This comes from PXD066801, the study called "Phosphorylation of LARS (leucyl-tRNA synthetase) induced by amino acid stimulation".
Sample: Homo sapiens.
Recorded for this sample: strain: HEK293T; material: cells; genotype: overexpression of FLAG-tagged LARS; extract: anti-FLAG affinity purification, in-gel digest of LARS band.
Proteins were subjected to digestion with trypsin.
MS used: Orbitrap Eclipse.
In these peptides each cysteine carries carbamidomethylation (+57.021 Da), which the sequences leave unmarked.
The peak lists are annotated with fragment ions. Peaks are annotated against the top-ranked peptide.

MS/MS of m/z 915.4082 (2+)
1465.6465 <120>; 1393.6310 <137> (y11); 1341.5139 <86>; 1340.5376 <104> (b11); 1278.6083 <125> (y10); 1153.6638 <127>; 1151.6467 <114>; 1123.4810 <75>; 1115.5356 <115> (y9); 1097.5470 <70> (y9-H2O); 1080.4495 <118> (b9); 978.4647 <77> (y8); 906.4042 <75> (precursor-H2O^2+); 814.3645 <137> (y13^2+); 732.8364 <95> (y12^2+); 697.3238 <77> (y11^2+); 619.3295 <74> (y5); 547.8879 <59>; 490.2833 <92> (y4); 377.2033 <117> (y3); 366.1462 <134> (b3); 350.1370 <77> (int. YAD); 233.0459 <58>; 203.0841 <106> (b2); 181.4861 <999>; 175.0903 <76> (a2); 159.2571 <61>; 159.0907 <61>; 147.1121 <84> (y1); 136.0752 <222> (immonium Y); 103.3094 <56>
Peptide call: MAYADYHDLMEITEK [99%]
Chemical formula: C80H120N18O27S2; Calculated mass: 1828.8012 Da; Precursor mass error: +0.4 ppm; Share of listed intensity explained: 54%; Species: Homo sapiens